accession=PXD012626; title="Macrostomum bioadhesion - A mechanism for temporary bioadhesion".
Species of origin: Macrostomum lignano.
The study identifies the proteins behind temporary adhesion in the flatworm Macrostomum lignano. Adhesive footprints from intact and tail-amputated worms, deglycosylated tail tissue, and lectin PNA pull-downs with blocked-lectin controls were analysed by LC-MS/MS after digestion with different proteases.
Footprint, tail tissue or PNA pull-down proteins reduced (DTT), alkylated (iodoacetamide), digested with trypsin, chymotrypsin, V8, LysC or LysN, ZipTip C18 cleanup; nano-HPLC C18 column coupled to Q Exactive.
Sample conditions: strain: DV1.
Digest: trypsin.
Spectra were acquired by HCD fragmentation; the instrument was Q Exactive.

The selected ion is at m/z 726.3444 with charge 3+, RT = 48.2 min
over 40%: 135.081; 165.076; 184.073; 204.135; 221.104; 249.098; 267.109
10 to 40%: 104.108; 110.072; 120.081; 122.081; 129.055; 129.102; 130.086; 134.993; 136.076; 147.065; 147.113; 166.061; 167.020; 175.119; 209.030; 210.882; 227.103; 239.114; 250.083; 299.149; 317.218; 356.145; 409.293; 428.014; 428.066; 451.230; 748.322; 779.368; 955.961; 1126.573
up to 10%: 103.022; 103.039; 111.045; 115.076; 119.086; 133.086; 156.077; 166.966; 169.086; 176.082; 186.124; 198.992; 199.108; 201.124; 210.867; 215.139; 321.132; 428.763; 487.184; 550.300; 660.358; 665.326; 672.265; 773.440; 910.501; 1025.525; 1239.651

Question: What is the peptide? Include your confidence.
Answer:
#1 EHPEEMNAITDHLDEVLGK (prob. 0.99)

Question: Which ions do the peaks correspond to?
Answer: {"imm. H": 110.072, "y1-18": 129.102, "y1-17": 130.086, "y1": 147.113, "y2-18": 186.124, "y2": 204.135, "a2": 239.114, "b2-18": 249.098, "b2": 267.109, "y3": 317.218, "internal PEE": 356.145, "internal PEEM": 487.184, "y6": 660.358, "internal PEEMNA": 672.265, "y7": 773.440, "y8": 910.501, "y17(2+)": 955.961, "y9": 1025.525, "y10": 1126.573, "y11": 1239.651}

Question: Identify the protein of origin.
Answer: SH3 domain-containing protein (BOX15_Mlig018154g1, A0A267GU25), residues 1247 to 1265 (shared; other genes: 3).